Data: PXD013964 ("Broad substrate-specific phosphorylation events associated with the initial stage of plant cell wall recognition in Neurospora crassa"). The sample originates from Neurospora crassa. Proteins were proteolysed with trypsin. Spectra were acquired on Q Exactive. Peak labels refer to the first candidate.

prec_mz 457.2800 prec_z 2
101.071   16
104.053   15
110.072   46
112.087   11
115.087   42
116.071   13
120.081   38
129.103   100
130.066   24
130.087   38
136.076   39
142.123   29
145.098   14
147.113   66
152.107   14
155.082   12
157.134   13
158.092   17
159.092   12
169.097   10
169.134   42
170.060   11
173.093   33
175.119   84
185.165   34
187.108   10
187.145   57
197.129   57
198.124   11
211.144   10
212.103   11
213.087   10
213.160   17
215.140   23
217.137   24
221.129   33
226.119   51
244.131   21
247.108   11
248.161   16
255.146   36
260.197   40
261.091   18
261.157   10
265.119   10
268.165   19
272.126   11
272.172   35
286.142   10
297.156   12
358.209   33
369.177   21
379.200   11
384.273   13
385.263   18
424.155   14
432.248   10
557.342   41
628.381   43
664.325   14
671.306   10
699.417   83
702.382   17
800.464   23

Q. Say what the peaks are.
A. 175.119 = y1 +R, 272.172 = y2 +P, 557.342 = y5 +TAI, 628.381 = y6 +A, 699.417 = y7 +A, 800.464 = y8 +T, 215.140 = b2 +LT, 158.092 = y1-NH3, 255.146 = y2-NH3, 197.129 = b2-H2O, 268.165 = b3-H2O, 187.145 = a2, 226.119 = internal TAA-H2O, 244.131 = internal TAA, 112.087 = immonium R-NH3

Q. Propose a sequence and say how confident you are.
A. LTAATAIPR (probable)

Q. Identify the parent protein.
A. Nucleoporin NUP37 (NCU09056, Q7S1U3), residues 541 to 549.

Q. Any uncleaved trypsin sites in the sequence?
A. No.